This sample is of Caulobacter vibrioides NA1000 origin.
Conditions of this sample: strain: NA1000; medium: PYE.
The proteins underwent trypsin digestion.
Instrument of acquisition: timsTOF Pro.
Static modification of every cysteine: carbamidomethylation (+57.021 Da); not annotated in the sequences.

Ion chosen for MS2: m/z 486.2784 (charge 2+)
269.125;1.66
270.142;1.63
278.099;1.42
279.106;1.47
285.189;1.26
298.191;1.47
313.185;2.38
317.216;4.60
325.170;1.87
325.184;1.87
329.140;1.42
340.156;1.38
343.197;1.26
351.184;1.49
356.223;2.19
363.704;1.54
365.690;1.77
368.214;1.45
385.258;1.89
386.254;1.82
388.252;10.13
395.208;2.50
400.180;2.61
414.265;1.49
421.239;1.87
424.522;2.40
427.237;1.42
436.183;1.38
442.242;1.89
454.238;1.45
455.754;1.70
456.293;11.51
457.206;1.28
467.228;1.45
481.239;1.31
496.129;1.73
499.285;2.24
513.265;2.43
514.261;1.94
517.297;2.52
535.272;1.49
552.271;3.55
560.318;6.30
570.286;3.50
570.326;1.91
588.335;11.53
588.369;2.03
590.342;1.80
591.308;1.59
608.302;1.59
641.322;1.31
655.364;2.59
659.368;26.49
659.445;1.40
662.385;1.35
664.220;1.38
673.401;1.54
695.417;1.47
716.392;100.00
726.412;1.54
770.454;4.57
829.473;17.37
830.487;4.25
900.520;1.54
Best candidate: AALGAAQ[Deamidated]AGLK - secure, 99%
PTMs: deamidation on Q7
Theoretical neutral mass: 970.5447 Da
Precursor mass error: -2.6 ppm
Bonds covered: 8 of 10
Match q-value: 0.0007
Protein match: Succinate dehydrogenase flavoprotein subunit (CCNA_03642, A0A0H3CCQ9)
Protein positions: 25-35
Order not shown by the fragments: G9-K11
Marked peaks: 317.216: y3 +GLK, 388.252: y4 +A, 517.297: y5 +Q[Deamidated], 588.335: y6 +A, 659.368: y7 +A, 716.392: y8 +G, 829.473: y9 +L, 900.520: y10 +A, 313.185: b4, 442.242: y10-NH3(2+), 285.189: a4